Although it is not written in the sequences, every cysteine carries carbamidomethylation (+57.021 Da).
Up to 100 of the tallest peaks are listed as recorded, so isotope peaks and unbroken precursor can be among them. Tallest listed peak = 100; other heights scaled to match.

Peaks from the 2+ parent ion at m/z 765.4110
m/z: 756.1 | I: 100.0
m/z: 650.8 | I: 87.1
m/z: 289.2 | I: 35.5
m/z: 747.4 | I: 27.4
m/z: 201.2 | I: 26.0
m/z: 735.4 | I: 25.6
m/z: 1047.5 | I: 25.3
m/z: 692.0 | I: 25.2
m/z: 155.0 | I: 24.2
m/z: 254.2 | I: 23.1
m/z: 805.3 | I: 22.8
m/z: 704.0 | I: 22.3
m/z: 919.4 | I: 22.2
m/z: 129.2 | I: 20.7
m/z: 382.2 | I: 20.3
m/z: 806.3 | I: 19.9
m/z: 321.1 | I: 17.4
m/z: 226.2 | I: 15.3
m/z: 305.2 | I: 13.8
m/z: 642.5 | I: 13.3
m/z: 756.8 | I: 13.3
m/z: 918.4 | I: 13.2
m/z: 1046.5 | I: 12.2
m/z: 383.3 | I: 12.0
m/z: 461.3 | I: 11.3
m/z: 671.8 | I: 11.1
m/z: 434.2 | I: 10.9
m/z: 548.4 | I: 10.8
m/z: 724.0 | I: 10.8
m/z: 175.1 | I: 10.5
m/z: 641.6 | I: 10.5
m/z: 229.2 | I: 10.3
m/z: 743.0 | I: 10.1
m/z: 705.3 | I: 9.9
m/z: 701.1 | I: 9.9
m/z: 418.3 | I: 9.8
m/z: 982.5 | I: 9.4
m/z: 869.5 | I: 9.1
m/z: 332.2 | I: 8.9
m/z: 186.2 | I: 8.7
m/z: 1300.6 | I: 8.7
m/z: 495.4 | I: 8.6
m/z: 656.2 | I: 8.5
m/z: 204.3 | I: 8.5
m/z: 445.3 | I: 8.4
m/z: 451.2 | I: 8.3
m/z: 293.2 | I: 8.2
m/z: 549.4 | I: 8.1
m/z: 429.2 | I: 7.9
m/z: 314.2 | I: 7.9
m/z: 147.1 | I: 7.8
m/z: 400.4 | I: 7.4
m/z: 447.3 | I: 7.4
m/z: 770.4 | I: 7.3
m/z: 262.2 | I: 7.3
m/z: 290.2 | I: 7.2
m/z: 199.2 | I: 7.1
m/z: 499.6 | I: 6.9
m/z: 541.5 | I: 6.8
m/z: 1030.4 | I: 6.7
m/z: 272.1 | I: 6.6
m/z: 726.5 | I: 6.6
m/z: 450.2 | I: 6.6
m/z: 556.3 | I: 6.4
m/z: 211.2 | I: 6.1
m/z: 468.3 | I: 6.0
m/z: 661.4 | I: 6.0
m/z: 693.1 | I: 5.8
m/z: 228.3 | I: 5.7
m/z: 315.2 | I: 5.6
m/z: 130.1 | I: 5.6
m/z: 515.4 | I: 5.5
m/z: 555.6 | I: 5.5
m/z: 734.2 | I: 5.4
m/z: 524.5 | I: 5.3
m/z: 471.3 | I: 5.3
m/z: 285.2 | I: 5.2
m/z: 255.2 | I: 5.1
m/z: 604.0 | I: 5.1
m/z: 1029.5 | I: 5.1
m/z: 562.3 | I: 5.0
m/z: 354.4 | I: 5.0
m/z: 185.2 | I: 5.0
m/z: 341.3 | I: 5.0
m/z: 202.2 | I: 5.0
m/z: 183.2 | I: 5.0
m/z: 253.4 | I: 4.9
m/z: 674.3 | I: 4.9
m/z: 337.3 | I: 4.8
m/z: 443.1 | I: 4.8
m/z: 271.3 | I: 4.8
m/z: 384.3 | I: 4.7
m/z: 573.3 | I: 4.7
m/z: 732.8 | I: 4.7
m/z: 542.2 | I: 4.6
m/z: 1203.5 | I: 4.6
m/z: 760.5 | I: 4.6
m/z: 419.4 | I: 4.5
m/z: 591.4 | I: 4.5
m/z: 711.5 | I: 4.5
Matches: {"[+42.0106]-RDDEVIVLTGKDK": "50%", "anything else": "50%"}
Fragment assignments:
mz,ion
129.2,y1-H2O
147.1,y1
199.2,b1
262.2,y2
314.2,b2
447.3,y4
548.4,y5
661.4,y6
756.1,p-H2O(2+)
760.5,y7
770.4,b6
869.5,b7
982.5,b8

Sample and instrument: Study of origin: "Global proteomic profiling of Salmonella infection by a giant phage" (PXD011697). Taxon: Salmonella phage SPN3US. Sample conditions: material: cells; medium: M9CA medium with glucose. Digested with trypsin. For these measurements the instrument was Orbitrap Fusion Lumos. Fragment m/z values are accurate only to about 0.5.